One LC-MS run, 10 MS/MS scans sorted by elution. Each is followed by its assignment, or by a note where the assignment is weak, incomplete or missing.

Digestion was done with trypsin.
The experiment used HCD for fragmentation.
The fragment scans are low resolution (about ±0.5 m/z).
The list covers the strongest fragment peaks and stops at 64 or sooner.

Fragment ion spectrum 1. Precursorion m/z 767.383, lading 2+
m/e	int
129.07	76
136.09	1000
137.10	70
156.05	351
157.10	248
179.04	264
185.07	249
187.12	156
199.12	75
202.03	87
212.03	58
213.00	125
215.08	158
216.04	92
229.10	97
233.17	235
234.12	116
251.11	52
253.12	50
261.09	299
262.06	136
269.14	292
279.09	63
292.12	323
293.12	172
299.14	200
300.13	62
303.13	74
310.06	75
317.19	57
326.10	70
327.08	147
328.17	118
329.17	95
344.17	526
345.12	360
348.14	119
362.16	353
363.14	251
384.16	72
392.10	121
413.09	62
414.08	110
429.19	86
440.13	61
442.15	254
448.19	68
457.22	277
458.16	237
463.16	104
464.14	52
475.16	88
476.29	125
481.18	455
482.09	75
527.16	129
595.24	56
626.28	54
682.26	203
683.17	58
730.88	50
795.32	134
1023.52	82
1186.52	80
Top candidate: ALYYDLISNPDIH
Posterior probability: 0.99
Lower-ranked matches: none in contention
Intensity explained: 33%
Bond coverage: 11 of 12
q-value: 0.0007
Peak identities: 136.09 [imm Y], 156.05 [y(1)], 185.07 [b(2)], 251.11 [y(2)-18], 269.14 [y(2)], 348.14 [b(3)], 384.16 [y(3)], 463.16 [y(4)-18], 481.18 [y(4)], 482.09 [y(4) M+1], 595.24 [y(5)], 626.28 [b(5)], 682.26 [y(6)], 683.17 [y(6) M+1], 795.32 [y(7)], 1023.52 [y(9)], 1186.52 [y(10)]

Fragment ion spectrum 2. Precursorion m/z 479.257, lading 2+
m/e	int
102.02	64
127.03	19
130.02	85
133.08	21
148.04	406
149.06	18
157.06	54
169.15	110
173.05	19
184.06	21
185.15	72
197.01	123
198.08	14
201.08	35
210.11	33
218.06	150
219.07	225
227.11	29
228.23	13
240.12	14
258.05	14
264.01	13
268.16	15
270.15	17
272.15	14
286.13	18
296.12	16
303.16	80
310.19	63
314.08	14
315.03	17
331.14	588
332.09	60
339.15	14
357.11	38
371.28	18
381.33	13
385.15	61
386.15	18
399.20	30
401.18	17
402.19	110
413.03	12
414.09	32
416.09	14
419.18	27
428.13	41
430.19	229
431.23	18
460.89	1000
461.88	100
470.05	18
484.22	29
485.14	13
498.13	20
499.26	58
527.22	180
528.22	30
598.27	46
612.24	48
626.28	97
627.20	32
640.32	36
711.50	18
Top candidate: C(+57.02)GLVPVLAE
Posterior probability: 0.99
Lower-ranked matches: none in contention
Intensity explained: 47%
Bond coverage: 7 of 8
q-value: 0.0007
Peak identities: 130.02 [y(1)-18], 133.08 [a(1)], 148.04 [y(1)], 201.08 [y(2)-18], 218.06 [b(2)], 219.07 [y(2)], 303.16 [a(3)], 331.14 [b(3)], 402.19 [a(4)], 430.19 [b(4)], 499.26 [a(5)], 527.22 [b(5)], 626.28 [b(6)], 627.20 [b(6) M+1]

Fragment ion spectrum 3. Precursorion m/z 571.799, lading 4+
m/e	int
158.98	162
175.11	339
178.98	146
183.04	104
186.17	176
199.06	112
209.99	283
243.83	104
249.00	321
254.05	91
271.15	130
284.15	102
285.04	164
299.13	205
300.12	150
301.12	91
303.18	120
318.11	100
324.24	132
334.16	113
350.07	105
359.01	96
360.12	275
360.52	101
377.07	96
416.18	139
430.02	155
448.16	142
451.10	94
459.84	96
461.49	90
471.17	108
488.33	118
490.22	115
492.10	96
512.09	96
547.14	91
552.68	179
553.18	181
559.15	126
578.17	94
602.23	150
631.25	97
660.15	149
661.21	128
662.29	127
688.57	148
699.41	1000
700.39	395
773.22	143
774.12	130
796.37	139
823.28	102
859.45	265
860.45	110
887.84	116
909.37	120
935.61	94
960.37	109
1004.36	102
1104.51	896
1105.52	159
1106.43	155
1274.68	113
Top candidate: IYGKWFN(+0.98)VAVGSTC(+57.02)PWLKR at M+1
Posterior probability: 0.90
Lower-ranked matches: none in contention
Intensity explained: 42%
Bond coverage: 9 of 18
Peak identities: 158.98 [imm W], 175.11 [y(1)], 249.00 [a(2)], 303.18 [y(2)], 334.16 [b(3)], 416.18 [y(3)], 552.68 [y(9)^2], 631.25 [b(5)-17], 699.41 [y(5)], 700.39 [y(5) M+1], 859.45 [y(6)], 860.45 [y(6) M+1], 960.37 [y(7)], 1104.51 [y(9)], 1105.52 [y(9) M+1], 1274.68 [y(11)]

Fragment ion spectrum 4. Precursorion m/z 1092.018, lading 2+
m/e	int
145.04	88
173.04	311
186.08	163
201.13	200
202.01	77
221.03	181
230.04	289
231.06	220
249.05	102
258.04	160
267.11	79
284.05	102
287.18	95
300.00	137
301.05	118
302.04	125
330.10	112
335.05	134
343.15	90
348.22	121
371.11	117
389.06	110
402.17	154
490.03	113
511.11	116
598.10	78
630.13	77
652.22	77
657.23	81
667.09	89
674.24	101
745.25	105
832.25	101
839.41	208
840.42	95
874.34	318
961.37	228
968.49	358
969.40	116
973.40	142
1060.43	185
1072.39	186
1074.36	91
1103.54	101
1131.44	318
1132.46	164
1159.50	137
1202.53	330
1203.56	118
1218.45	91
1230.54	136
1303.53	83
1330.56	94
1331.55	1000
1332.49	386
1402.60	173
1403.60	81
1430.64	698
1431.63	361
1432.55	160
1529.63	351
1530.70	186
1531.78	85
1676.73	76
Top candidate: SLGISPFHEYAEVVFTANDS
Posterior probability: 0.99
Lower-ranked matches: none in contention
Intensity explained: 60%
Bond coverage: 13 of 19
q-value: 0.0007
Peak identities: 173.04 [a(2)], 201.13 [b(2)], 221.03 [y(2)], 230.04 [a(3)], 258.04 [b(3)], 335.05 [y(3)], 343.15 [a(4)], 371.11 [b(4)], 389.06 [y(4)-17], 674.24 [a(7)], 839.41 [b(8)], 840.42 [b(8) M+1], 968.49 [b(9)], 969.40 [b(9) M+1], 1103.54 [a(10)], 1131.44 [b(10)], 1132.46 [b(10) M+1], 1202.53 [b(11)], 1203.56 [b(11) M+1], 1303.53 [a(12)], 1331.55 [b(12)], 1332.49 [b(12) M+1], 1402.60 [a(13)], 1430.64 [b(13)], 1431.63 [b(13) M+1], 1529.63 [b(14)], 1530.70 [b(14) M+1], 1676.73 [b(15)]

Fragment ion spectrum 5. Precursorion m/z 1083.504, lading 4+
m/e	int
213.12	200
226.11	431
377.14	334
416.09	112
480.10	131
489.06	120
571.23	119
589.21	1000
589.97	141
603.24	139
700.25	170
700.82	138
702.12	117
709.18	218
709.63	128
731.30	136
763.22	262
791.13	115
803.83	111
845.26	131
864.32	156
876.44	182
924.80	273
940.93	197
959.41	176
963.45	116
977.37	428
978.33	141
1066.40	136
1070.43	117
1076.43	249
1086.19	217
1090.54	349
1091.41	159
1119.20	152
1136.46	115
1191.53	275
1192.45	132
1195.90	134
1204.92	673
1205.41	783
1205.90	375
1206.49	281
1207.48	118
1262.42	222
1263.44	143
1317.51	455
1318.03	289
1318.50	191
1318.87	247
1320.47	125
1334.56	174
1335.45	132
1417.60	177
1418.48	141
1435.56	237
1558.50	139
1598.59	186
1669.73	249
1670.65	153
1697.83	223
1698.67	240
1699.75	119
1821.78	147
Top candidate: RPC(+57.02)FSDLTLDETYVPKPFD(-18.01)GESFTFHADIC(+57.02)TLPDTEK
Posterior probability: 0.50
Lower-ranked matches: RPC(+57.02)FSDLTLDETYVPKPFDGES(-18.01)FTFHADIC(+57.02)TLPDTEK (prob. 0.15); RPC(+57.02)FSDLTLDETYVPKPFDGE(-18.01)SFTFHADIC(+57.02)TLPDTEK (prob. 0.10); RPC(+57.02)FSDLTLDETYVPKPFDGESFT(-18.01)FHADIC(+57.02)TLPDTEK (prob. 0.10)
Peak identities for the leading candidate: 226.11 [a(2)], 377.14 [y(3)], 571.23 [y(5)-18], 589.21 [y(5)], 603.24 [b(10)^2], 700.25 [y(12)^2], 763.22 [b(6)], 803.83 [y(21)^3], 876.44 [b(7)], 959.41 [b(8)-18], 963.45 [y(8)], 977.37 [b(8)], 978.33 [b(8) M+1], 1076.43 [y(9)], 1090.54 [b(9)], 1091.41 [b(9) M+1], 1191.53 [y(10)], 1192.45 [y(10) M+1], 1204.92 [y(21)^2], 1262.42 [y(11)], 1263.44 [y(11) M+1], 1317.51 [y(23)^2], 1334.56 [b(11)], 1335.45 [b(11) M+1], 1417.60 [b(12)-18], 1418.48 [b(12)-18 M+1], 1435.56 [b(12)], 1598.59 [b(13)], 1669.73 [a(14)], 1697.83 [b(14)], 1698.67 [b(14) M+1]

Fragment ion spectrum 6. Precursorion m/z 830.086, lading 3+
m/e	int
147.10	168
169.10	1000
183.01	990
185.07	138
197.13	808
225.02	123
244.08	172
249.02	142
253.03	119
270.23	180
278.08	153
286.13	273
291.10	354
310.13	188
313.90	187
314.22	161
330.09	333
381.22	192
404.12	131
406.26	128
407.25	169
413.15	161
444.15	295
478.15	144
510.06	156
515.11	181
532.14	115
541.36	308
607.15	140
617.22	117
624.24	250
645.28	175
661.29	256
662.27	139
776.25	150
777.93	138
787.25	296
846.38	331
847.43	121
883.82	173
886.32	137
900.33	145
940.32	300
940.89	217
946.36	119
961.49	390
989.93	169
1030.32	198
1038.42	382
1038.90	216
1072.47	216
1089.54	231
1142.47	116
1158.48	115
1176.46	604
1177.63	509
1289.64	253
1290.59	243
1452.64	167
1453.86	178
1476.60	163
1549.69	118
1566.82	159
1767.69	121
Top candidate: none found

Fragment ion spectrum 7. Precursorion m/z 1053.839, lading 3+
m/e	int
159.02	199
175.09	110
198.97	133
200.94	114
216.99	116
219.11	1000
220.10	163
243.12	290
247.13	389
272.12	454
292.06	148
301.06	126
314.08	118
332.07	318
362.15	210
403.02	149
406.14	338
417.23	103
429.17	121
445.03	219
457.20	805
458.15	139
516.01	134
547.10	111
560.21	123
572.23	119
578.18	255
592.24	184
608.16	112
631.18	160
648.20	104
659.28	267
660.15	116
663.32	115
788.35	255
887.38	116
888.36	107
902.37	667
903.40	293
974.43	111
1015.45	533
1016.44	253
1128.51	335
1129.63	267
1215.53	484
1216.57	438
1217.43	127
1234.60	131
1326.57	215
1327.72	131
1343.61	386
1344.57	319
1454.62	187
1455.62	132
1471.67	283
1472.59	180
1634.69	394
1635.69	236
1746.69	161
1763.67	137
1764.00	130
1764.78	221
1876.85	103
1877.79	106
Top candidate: FVDTDIWNQYLEYQQSLLNESDGKPR at M+1
Posterior probability: 0.65
Lower-ranked matches: FVDTDIWN(+0.98)QYLEYQQSLLNESDGKPR (prob. 0.10); FVDTDIWNQ(+0.98)YLEYQQSLLNESDGKPR (prob. 0.05)
Peak identities for the leading candidate: 159.02 [imm W], 175.09 [y(1)], 219.11 [a(2)], 247.13 [b(2)], 272.12 [y(2)], 362.15 [b(3)], 457.20 [y(4)], 458.15 [y(4) M+1], 560.21 [b(5)-18], 572.23 [y(5)], 578.18 [b(5)], 608.16 [y(11)^2], 659.28 [y(6)], 660.15 [y(6) M+1], 788.35 [y(7)], 902.37 [y(8)], 903.40 [y(8) M+1], 974.43 [b(8)-17], 1015.45 [y(9)], 1016.44 [y(9) M+1], 1128.51 [y(10)], 1129.63 [y(10) M+1], 1215.53 [y(11)], 1216.57 [y(11) M+1], 1234.60 [y(20)^2], 1326.57 [y(12)-17], 1327.72 [y(12)-17 M+1], 1343.61 [y(12)], 1344.57 [y(12) M+1], 1454.62 [y(13)-17], 1455.62 [y(13)-17 M+1], 1471.67 [y(13)], 1472.59 [y(13) M+1], 1634.69 [y(14)], 1635.69 [y(14) M+1], 1763.67 [y(15)], 1876.85 [y(16)], 1877.79 [y(16) M+1]

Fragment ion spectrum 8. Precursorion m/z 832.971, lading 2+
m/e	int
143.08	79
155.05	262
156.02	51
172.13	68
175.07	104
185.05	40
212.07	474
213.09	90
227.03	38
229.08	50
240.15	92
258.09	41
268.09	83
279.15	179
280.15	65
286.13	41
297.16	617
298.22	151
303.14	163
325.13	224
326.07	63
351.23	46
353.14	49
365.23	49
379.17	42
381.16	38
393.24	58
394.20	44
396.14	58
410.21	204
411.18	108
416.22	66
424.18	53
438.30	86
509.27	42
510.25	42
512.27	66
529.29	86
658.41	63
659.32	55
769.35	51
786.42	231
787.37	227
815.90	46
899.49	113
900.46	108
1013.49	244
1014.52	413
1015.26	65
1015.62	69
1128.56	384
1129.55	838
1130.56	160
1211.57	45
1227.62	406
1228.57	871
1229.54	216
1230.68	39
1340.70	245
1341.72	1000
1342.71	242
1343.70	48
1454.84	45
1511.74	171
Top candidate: GPGILVDNIQELIGAR
Posterior probability: 0.99
Lower-ranked matches: none in contention
Intensity explained: 40%
Bond coverage: 13 of 15
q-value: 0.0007
Peak identities: 155.05 [b(2)], 175.07 [y(1)], 212.07 [b(3)], 229.08 [y(2)-17], 286.13 [y(3)-17], 297.16 [a(4)], 303.14 [y(3)], 325.13 [b(4)], 410.21 [a(5)], 416.22 [y(4)], 438.30 [b(5)], 509.27 [a(6)], 512.27 [y(5)-17], 529.29 [y(5)], 658.41 [y(6)], 769.35 [y(7)-17], 786.42 [y(7)], 899.49 [y(8)], 1013.49 [y(9)], 1128.56 [y(10)], 1227.62 [y(11)], 1340.70 [y(12)]

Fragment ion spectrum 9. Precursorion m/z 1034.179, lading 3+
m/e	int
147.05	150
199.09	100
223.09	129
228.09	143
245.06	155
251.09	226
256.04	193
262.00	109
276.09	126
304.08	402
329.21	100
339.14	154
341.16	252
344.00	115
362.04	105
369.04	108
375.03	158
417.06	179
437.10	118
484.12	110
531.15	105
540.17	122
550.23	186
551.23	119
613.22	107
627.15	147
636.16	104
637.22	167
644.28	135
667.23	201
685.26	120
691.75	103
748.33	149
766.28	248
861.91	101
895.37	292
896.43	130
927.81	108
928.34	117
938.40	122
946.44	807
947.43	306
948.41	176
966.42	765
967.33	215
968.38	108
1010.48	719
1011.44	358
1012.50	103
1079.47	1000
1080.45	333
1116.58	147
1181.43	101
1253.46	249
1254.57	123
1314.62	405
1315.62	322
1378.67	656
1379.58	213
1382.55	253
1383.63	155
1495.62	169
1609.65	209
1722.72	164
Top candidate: unassigned

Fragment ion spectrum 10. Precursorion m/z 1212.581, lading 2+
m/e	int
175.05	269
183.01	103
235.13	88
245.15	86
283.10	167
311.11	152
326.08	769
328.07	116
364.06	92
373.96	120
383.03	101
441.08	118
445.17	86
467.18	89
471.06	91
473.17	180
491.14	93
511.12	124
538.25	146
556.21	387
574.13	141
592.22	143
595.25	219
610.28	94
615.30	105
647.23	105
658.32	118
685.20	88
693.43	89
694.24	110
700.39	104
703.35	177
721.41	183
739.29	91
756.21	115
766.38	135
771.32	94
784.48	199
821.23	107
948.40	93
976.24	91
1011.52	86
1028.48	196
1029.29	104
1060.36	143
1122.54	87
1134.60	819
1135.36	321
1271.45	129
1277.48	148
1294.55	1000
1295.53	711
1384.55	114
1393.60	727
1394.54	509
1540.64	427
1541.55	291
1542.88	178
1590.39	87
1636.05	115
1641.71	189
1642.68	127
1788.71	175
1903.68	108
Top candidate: FYPLDFTFVC(+57.02)PTEIVAFSDR
Posterior probability: 0.99
Lower-ranked matches: none in contention
Intensity explained: 49%
Bond coverage: 11 of 19
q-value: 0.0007
Peak identities: 175.05 [y(1)], 283.10 [a(2)], 311.11 [b(2)], 595.25 [y(5)], 694.24 [y(6)], 771.32 [y(13)^2], 1134.60 [y(10)], 1277.48 [y(11)-17], 1294.55 [y(11)], 1295.53 [y(11) M+1], 1393.60 [y(12)], 1394.54 [y(12) M+1], 1540.64 [y(13)], 1541.55 [y(13) M+1], 1641.71 [y(14)], 1642.68 [y(14) M+1], 1788.71 [y(15)], 1903.68 [y(16)]